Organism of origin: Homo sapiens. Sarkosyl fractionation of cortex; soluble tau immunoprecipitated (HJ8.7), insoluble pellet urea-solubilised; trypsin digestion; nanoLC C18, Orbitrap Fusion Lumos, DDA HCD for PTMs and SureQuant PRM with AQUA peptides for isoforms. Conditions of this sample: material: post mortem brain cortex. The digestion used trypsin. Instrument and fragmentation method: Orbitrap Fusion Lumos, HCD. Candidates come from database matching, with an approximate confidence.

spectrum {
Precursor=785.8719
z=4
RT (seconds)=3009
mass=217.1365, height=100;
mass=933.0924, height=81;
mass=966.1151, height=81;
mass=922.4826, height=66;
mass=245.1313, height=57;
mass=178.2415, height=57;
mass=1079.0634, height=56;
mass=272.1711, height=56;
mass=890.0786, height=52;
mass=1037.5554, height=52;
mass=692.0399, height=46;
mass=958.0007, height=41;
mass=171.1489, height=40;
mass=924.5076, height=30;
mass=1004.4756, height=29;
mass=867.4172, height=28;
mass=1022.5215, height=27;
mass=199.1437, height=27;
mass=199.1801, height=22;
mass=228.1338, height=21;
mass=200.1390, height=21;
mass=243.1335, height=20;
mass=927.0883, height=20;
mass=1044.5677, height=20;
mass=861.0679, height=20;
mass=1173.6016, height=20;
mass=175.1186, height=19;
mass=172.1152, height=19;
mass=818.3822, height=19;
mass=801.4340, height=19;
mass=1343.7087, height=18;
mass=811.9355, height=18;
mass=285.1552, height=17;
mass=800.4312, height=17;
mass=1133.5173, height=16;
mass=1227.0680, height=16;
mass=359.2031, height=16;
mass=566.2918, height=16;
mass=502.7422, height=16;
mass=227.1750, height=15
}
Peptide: MLVESQGEMIDRIEYNVEHSVDYVER [0.90]
Modifications: none
Calculated monoisotopic mass: 3139.4591 Da
Mass error: -0.2 ppm
Intensity explained: 43%
Bonds covered: 10 of 25
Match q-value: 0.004
Protein's organism: Homo sapiens
Peptide ends: one end was not made by the enzyme
Residues the ladder does not order: M1-L2, G7-V17, S20-D22, Y23-E25
Peak labels: 217.1365 [a2]; 933.0924 [y23 3+]; 966.1151 [y24 3+]; 245.1313 [b2]; 890.0786 [y22 3+]; 1004.4756 [y8]; 867.4172 [y7]; 243.1335 [internal IE]; 861.0679 [y21 3+]; 175.1186 [y1]; 818.3822 [y20 3+]; 1133.5173 [y9]; 1227.0680 [y20 2+]; 566.2918 [y4]; 502.7422 [y8 2+]